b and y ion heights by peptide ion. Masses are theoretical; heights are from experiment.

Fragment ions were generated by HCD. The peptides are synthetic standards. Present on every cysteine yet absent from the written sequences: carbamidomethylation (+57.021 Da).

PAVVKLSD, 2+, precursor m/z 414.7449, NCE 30
(134.045 28) = y1
(169.097 100) = b2
(221.077 34) = y2
(268.166 28) = b3
(304.710 8) = b6^2
(334.161 6) = y3
(367.234 14) = b4
(462.256 44) = y4
(495.329 6) = b5
(561.324 47) = y5
(608.413 6) = b6
(660.393 67) = y6
(731.430 60) = y7

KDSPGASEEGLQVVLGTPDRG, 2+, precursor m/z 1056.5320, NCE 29
(232.140 44) = y2
(244.129 11) = b2
(331.161 33) = b3
(444.220 67) = y4
(545.268 22) = y5
(556.273 22) = b6
(602.289 89) = y6
(643.305 11) = b7
(715.373 78) = y7
(772.347 11) = b8
(814.442 67) = y8
(891.455 100) = y18^2
(901.390 22) = b9
(913.510 33) = y9
(934.971 33) = y19^2
(1041.569 44) = y10
(1071.495 11) = b11
(1154.653 11) = y11
(1211.674 44) = y12
(1340.717 22) = y13

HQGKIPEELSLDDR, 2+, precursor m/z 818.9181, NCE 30
(175.119 19) = y1
(266.125 47) = b2
(290.146 28) = y2
(323.146 3) = b3
(405.173 2) = y3
(451.241 15) = b4
(564.325 21) = b5
(605.289 3) = y5
(686.359 2) = y12^2
(718.373 7) = y6
(750.389 12) = y13^2
(790.421 1) = b7
(847.416 6) = y7
(976.458 2) = y8
(1073.511 100) = y9
(1186.595 18) = y10
(1314.690 5) = y11
(1347.690 6) = b12
(1371.711 51) = y12
(1462.717 4) = b13
(1499.770 4) = y13

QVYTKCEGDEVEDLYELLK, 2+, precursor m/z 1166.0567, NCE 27
(147.113 20) = y1
(228.134 60) = b2
(260.197 40) = y2
(373.281 40) = y3
(391.198 40) = b3
(492.245 40) = b4
(502.324 40) = y4
(665.387 40) = y5
(778.471 60) = y6
(893.498 20) = y7
(909.413 20) = b7
(920.438 40) = y15^2
(970.961 60) = y16^2
(979.920 40) = b16^2
(1022.540 40) = y8
(1052.493 100) = y17^2
(1121.609 40) = y9
(1250.651 60) = y10
(1422.700 60) = y12
(1551.742 20) = y13
(1711.773 80) = y14
(1940.916 20) = y16

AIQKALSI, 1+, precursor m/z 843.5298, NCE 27
(185.128 11) = b2
(219.134 1) = y2
(313.187 42) = b3
(441.282 32) = b4
(512.319 94) = b5
(531.350 29) = y5
(625.403 100) = b6
(659.409 12) = y6
(712.435 41) = b7

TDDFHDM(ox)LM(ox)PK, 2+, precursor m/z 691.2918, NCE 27
(147.113 9) = y1
(217.082 10) = b2
(244.166 100) = y2
(332.109 42) = b3
(391.201 11) = y3
(452.207 31) = y7^2
(479.177 5) = b4
(496.195 4) = b8^2
(504.285 6) = y4
(525.741 47) = y8^2
(583.254 68) = y9^2
(616.236 25) = b5
(640.768 15) = y10^2
(651.320 16) = y5
(731.263 25) = b6
(766.347 48) = y6
(878.299 11) = b7
(903.406 42) = y7
(991.383 26) = b8
(1050.475 7) = y8
(1138.418 65) = b9
(1165.502 5) = y9

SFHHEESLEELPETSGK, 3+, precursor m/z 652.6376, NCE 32
(147.113 3) = y1
(204.134 4) = y2
(235.108 1) = b2
(291.166 9) = y3
(309.658 28) = y6^2
(319.638 2) = b5^2
(366.200 2) = y7^2
(372.167 7) = b3
(384.159 6) = b6^2
(392.214 20) = y4
(427.675 17) = b7^2
(484.217 11) = b8^2
(509.226 6) = b4
(521.257 8) = y5
(548.738 22) = b9^2
(613.260 19) = b10^2
(618.309 100) = y6
(638.268 7) = b5
(669.802 2) = b11^2
(731.393 15) = y7
(767.311 11) = b6
(854.343 16) = b7
(860.436 14) = y8
(967.427 8) = b8
(989.479 10) = y9
(1096.469 11) = b9
(1225.512 14) = b10
(1338.596 1) = b11

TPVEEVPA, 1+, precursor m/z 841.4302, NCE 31
(187.108 16) = y2
(199.108 16) = b2
(286.176 4) = y3
(298.176 19) = b3
(427.219 25) = b4
(556.261 100) = b5
(655.330 40) = b6

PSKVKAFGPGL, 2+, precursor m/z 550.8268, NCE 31
(132.102 38) = y1
(185.092 31) = b2
(286.176 100) = y3
(313.187 35) = b3
(343.198 50) = y4
(412.255 35) = b4
(458.784 42) = y9^2
(485.279 54) = b10^2
(502.300 54) = y10^2
(689.398 54) = y7
(788.466 77) = y8
(815.477 50) = b8
(916.561 85) = y9
(1003.594 100) = y10

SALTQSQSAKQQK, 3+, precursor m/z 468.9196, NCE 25
(147.113 6) = y1
(159.076 25) = b2
(272.160 6) = b3
(275.171 1) = y2
(373.208 3) = b4
(403.230 1) = y3
(452.746 10) = y8^2
(516.775 24) = y9^2
(531.325 2) = y4
(567.299 87) = y10^2
(623.841 100) = y11^2
(659.360 8) = y12^2
(689.394 3) = y6
(817.453 1) = y7
(904.485 6) = y8

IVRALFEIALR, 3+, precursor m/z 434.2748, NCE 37
(175.119 87) = y1
(213.160 5) = b2
(288.203 25) = y2
(359.240 100) = y3
(369.261 28) = b3
(440.298 37) = b4
(472.324 86) = y4
(544.832 9) = y9^2
(553.382 59) = b5
(594.367 19) = y10^2
(601.367 41) = y5
(700.450 24) = b6
(748.435 5) = y6
(829.493 37) = b7

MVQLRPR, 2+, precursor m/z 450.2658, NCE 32
(175.119 100) = y1
(231.116 44) = b2
(272.172 49) = y2
(335.211 32) = y5^2
(359.175 28) = b3
(384.746 34) = y6^2
(428.273 14) = y3
(541.357 15) = y4
(628.360 20) = b5
(669.415 54) = y5
(725.413 10) = b6

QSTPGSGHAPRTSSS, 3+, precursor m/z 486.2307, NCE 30
(106.050 6) = y1
(193.082 2) = y2
(216.098 4) = b2
(317.146 2) = b3
(317.661 2) = y6^2
(353.180 2) = y7^2
(421.709 7) = y8^2
(450.220 4) = y9^2
(493.736 6) = y10^2
(522.247 27) = y11^2
(537.263 1) = y5
(570.773 100) = y12^2
(615.273 1) = b7
(621.297 17) = y13^2
(634.315 46) = y6
(664.813 5) = y14^2
(705.353 23) = y7
(842.411 3) = y8
(899.433 2) = y9
(986.465 1) = y10
(1043.486 2) = y11
(1140.539 1) = y12